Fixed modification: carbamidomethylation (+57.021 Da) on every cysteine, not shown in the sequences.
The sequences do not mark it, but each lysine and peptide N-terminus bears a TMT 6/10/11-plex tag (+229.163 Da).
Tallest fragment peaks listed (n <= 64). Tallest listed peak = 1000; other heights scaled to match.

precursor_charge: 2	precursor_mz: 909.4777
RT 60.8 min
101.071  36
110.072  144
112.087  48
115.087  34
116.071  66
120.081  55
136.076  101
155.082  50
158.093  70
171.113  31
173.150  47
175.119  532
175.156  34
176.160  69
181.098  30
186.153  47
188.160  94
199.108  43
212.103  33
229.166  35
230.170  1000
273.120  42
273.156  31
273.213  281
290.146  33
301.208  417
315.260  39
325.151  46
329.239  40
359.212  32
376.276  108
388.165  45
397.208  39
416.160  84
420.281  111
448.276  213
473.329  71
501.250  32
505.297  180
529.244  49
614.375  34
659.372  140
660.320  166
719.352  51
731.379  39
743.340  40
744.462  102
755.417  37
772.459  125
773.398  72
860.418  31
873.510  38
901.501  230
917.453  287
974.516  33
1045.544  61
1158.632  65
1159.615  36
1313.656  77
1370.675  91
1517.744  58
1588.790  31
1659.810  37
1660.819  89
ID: AFGPGLEPTGCIVDR 99%
PTMs: only the fixed ones
Monoisotopic mass: 1816.9345 Da
Protein's organism: Mus musculus
Observed mass: 1816.941 Da
Residues whose order the peaks leave open: P4-G5, P8-T9, G10-V13
Fragment ions: 230.17 = cleaved tag, 175.12 = y1, 301.21 = b1, 917.45 = y8, 273.21 = a1, 901.50 = b7, 448.28 = b2, 505.30 = b3, 659.37 = b5, 772.46 = b6, 420.28 = a2, 744.46 = a6, 1370.68 = y13, 416.16 = int. PTGC, 1313.66 = y12, 158.09 = y1-NH3, 1517.74 = y14, 120.08 = imm(F), 719.35 = y6, 155.08 = int. GP, 529.24 = int. PTGCI, 112.09 = imm(R-NH3), 199.11 = int. PT, 273.12 = y2-NH3, 397.21 = int. PGLE, 873.51 = a7, 212.10 = int. GPG, 290.15 = y2, 171.11 = int. GL, 181.10 = int. PT-H2O

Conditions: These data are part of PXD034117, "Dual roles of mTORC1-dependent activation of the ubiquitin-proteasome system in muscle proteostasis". The sample under study is from Mus musculus. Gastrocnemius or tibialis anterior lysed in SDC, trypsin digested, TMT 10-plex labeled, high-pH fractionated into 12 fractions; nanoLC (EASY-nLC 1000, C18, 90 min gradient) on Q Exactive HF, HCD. Conditions of this sample: material: skeletal muscle. Digestion of the proteins employed trypsin. MS/MS acquired on Q Exactive HF.